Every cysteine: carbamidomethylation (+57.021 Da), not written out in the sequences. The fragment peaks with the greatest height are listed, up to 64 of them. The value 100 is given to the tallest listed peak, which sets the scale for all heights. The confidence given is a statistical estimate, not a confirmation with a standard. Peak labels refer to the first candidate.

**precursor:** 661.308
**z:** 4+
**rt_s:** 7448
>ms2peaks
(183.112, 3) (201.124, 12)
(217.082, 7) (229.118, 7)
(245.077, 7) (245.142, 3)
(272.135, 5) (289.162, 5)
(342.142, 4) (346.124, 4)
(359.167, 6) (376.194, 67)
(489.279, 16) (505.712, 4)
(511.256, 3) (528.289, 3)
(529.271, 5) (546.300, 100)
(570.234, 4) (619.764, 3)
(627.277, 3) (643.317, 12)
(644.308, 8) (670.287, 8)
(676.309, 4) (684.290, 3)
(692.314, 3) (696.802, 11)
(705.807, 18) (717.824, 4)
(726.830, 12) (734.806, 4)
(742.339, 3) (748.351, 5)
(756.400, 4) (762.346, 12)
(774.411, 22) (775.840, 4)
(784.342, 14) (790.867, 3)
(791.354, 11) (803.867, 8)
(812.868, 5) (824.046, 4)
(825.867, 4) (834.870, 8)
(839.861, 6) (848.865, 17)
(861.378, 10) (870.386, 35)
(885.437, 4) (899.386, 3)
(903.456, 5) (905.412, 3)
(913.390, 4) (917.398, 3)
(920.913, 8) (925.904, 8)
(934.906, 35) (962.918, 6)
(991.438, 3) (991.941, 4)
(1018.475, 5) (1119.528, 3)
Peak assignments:
- internal SI-H2O, 183.112
- internal SI, 201.124
- internal TD, 217.082
- internal DL, 229.118
- internal DE, 245.077
- y4++, 245.142
- y2-NH3+, 272.135
- y2+, 289.162
- internal TDE, 346.124
- y3-NH3+, 359.167
- y3+, 376.194
- y4+, 489.279
- b5-H2O+, 511.256
- y5-H2O+, 528.289
- y5+, 546.300
- y6-H2O+, 643.317
- y7-H2O+, 756.400
- y7+, 774.411
- y8-H2O+, 885.437
- y8+, 903.456
- y9+, 1018.475
- y10+, 1119.528
Top candidate: ATDLQSIQDEISALTDEIDGISNR + a calcium ion in place of two protons (+37.947 Da) (site open) - low, 40%

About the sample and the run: Organisms in this study: Escherichia coli and Bacillus subtilis subsp. subtilis 6051-HGW. Conditions of this sample: strain: ATCC 6051; material: cells; medium: Bacillus minimal medium with glucose; treatment: glucose-2-13C labeling; dose: 0% 13C2 glucose (natural abundance). Digestion was done with trypsin. For these measurements the instrument was Q Exactive Plus and fragmentation was done by HCD.